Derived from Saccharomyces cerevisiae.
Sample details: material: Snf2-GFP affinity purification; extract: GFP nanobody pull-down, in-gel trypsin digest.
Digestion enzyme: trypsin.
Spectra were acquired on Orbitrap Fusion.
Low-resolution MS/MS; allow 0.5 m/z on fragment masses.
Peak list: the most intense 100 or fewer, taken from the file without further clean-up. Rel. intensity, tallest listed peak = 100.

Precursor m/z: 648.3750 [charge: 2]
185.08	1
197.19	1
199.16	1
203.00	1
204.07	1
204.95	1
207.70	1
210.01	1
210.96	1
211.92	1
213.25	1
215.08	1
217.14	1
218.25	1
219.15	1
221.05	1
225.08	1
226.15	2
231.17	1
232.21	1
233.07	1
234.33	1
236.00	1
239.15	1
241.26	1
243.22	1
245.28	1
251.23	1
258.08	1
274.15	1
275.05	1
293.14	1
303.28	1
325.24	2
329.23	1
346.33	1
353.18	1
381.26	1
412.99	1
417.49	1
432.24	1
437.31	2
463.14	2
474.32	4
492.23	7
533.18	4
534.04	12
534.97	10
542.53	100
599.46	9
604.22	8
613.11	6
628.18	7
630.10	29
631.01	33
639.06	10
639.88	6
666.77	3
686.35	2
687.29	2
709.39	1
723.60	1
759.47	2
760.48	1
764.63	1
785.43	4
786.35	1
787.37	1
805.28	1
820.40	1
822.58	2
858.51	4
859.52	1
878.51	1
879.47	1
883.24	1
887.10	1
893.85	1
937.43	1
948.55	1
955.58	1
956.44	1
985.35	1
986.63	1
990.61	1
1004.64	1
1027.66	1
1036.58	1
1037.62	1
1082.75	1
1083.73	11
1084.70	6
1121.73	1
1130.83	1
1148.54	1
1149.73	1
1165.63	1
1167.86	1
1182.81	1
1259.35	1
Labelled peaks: {"474.32": "y4", "759.47": "y6 +E[+57.0215]V", "858.51": "y7 +V", "1083.73": "y9 +PQ", "542.53": "y9^2+", "639.06": "p-H2O^2+", "760.48": "y6 isotope", "859.52": "y7 isotope", "1084.70": "y9 isotope"}
Likeliest peptide: VIPQVE[+57.0215]VGNRK
Confidence: medium
Alternative assignments: n/a
Precursor neutral mass: 1294.735 Da